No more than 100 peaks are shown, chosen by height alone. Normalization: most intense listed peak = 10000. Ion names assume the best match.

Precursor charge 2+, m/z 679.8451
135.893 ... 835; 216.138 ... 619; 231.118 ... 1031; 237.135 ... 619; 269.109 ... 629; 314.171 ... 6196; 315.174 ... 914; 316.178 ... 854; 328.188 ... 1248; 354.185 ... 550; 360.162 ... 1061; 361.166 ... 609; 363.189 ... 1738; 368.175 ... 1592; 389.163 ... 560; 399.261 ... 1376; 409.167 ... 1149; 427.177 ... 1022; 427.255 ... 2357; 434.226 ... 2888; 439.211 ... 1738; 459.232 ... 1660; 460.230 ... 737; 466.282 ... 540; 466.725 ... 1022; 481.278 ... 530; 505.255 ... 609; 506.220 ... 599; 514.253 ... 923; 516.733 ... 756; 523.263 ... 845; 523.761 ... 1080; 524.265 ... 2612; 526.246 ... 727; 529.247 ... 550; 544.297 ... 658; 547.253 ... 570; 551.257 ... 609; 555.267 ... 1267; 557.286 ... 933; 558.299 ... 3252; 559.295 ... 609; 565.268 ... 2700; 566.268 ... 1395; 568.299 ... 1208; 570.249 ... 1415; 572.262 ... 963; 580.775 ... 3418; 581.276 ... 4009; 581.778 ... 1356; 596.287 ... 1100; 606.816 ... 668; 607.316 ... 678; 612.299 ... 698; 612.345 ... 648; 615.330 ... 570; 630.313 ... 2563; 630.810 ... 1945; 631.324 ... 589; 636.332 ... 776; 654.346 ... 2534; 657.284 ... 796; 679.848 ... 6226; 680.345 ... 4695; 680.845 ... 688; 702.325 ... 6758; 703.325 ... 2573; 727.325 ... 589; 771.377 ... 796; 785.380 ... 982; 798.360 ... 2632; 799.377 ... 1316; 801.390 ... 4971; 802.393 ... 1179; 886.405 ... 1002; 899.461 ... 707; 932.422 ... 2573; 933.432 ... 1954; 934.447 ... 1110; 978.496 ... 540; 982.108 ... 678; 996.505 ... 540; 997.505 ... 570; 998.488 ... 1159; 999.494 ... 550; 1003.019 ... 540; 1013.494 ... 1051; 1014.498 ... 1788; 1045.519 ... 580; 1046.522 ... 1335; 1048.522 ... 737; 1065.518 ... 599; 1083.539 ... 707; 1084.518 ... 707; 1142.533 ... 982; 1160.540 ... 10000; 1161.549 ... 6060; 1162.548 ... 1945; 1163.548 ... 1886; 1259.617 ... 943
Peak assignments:
ion	m/z
y3	363.19
y4	434.23
y5	565.27
y6	702.33
y7	801.39
y8	932.42
y8^2	466.73
y9	1045.52
y9^2	523.26
y10	1160.54
y10^2	580.78
y11	1259.62
y11^2	630.31
b3	314.17
b4	427.26
b5	558.30
b9	996.51
b10	1083.54
y5-18	547.25
y9-18^2	514.25
y10-18	1142.53
y10-17^2	572.26
b9-18	978.50
b10-18	1065.52
a4	399.26
precursor^2	679.85
int. MV	231.12
int. VH	237.14
int. HM	269.11
int. VDL	328.19
int. DLM	360.16
int. MVH	368.18
int. HMAS	427.18
int. VHMA	439.21
b3 iso1	315.17
y9^2 iso1	523.76
y5 iso1	566.27
y10^2 iso1	581.28
y10^2 iso2	581.78
y11^2 iso1	630.81
precursor^2 iso1	680.35
precursor^2 iso2	680.85
y6 iso1	703.33
y7 iso1	802.39
y8 iso1	933.43
b9 iso1	997.51
y10 iso1	1161.55
y10 iso2	1162.55
y10 iso3	1163.55
Best candidate: VVDLMVHMASKE - 99%
Mods: none
Elemental formula: C58H99N15O18S2
Error: +1.7 ppm
Explained intensity: 69%
Bonds covered: 10 of 11
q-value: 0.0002
Precursor neutral mass: 1357.676 Da
Residues whose order the peaks leave open: K11-E12

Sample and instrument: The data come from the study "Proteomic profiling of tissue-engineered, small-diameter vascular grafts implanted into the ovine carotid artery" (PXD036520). The sample was prepared from Ovis aries. enzyme=trypsin. Run on timsTOF Pro.